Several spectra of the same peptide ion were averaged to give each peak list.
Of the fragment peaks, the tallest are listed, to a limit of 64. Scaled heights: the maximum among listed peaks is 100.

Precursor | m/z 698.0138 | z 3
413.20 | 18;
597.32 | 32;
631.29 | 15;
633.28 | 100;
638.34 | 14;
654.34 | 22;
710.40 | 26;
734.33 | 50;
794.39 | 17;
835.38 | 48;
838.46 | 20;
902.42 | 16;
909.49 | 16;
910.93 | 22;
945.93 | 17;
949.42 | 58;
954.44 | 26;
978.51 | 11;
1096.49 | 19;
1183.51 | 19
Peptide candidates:
- AISPEVLQASFNTTPEMEK: confident
Mods: none | Molecular formula: C91H146N22O32S | Theoretical neutral mass: 2091.0194 Da | Explained intensity: 90% | Stretches of unproven order: A1-I2, P4-V6, P15-K19
What each peak is: internal SPEV (413.20), b(6) (597.32), y(5) (633.28), internal PEVLQA (638.34), b(7) (710.40), y(6) (734.33), y(7) (835.38), b(8) (838.46), y(16)-17^2 (902.42), b(9) (909.49), y(16)^2 (910.93), y(17)-17^2 (945.93), y(8) (949.42), y(17)^2 (954.44), b(10)-18 (978.51), y(9) (1096.49), y(10) (1183.51)

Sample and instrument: Sample: Zea mays. Fragmented using CID.